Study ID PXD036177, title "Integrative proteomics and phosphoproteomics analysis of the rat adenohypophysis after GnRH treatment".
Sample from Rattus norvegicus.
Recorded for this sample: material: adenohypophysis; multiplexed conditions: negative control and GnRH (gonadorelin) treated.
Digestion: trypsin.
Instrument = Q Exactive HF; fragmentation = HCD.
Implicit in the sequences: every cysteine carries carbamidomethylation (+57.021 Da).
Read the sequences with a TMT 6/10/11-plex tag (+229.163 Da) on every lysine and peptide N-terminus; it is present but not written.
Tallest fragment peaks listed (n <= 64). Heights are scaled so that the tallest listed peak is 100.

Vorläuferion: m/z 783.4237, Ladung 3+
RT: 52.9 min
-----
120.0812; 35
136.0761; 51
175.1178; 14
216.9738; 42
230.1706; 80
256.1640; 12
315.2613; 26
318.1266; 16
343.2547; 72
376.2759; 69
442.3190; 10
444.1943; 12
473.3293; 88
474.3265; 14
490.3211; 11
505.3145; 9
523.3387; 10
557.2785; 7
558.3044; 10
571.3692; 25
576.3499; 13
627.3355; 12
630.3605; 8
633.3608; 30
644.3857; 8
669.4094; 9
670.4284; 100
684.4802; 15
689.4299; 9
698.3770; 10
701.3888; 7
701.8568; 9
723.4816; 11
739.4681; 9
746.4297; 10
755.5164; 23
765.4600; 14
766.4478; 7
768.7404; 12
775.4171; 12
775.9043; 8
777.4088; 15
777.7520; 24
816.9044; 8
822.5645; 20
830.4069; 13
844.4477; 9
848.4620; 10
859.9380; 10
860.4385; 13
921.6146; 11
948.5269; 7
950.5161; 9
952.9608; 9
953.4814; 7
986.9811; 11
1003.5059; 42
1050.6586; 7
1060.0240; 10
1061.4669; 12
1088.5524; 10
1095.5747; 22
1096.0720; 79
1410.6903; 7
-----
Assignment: ITGEAFVQFASQELAEK with a sodium ion in place of a proton (+21.982 Da); the site is not settled
Assignment confidence: 40%
Peaks accounted for:
| m/z | ion |
|---|---|
| 120.0812 | imm(F) |
| 315.2613 | a1 |
| 343.2547 | b1 |
| 376.2759 | y1 |
| 473.3293 | a3 |
| 505.3145 | y2 |
| 576.3499 | y3 |
| 630.3605 | b4 |
| 689.4299 | y4 |
| 701.3888 | b5 |
| 777.4088 | prec-H2O+++ |
| 777.7520 | prec-NH3+++ |
| 848.4620 | b6 |
| 859.9380 | y13++ |
| 860.4385 | y13++ isotope |
| 950.5161 | y6-H2O |
| 952.9608 | y15++ |
| 1003.5059 | y16++ |